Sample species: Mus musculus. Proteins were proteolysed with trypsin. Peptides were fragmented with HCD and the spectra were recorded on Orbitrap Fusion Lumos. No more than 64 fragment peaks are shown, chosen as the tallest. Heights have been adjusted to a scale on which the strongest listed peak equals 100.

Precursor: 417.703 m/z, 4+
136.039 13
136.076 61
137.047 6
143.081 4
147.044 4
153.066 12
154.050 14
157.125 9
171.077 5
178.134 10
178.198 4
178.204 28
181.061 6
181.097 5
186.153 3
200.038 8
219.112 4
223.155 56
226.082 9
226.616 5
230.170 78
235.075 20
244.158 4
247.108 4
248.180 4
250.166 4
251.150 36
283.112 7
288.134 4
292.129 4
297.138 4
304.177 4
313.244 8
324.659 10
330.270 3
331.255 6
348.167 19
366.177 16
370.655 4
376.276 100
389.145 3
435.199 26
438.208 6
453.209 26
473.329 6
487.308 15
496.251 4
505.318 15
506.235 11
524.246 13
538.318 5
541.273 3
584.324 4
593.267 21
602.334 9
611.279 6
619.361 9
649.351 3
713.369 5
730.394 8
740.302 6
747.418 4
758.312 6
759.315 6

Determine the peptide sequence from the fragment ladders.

Converting the precursor at m/z 417.703 (4+) to neutral mass gives 1666.783 Da.

y series (read from the C-terminus; start 19.018, water plus a proton):
y1 376.276: +357.258 = K(+229.16)
y2 505.318: +129.042 = E
y3 619.361: +114.043 = N
y4 747.418: +128.057 = Q
From the last y ion up to MH+: 920.37 = an unassigned stretch

b ladder (N-terminus first), start = proton (1.007):
b2 251.150: +250.143 = a gap that fits H + L/I (order open)
b3 366.177: +115.027 = D
b4 453.209: +87.032 = S
b5 524.246: +71.037 = A
b6 611.279: +87.033 = S
b7 758.312: +147.033 = M(+15.99)

Given the precursor mass, the b ion at 758.312 and the y ion at 747.418 break bonds that are 163.07 apart: Y

From these steps alone: [250.143 Da]DSASM[+15.9949]YQNEK[+229.1629].

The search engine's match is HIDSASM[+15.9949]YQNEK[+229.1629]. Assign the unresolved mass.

HI accounts for the 250.143 gap (calc. 250.143).
Calculated mass 1666.782 Da; observed 1666.783 Da.

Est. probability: 99%
Matched peaks: y1+ 376.276 | cleaved tag 230.170 | imm Y 136.076 | a2+ 223.155 | b2+ 251.150 | b4+ 453.209 | b4-H2O+ 435.199 | b6-H2O+ 593.267 | int. SM[+15.9949] 235.075 | b3-H2O+ 348.167 | b3+ 366.177 | y2-H2O+ 487.308 | y2+ 505.318 | b5+ 524.246 | b5-H2O+ 506.235 | y3+ 619.361 | y3-NH3+ 602.334 | y4-NH3+ 730.394 | b7+ 758.312 | b7-H2O+ 740.302 | b6+ 611.279 | int. YQ 292.129 | a5+ 496.251 | b6-H2O++ 297.138 | b7-H2O++ 370.655 | y4+ 747.418 | y2-H2O++ 244.158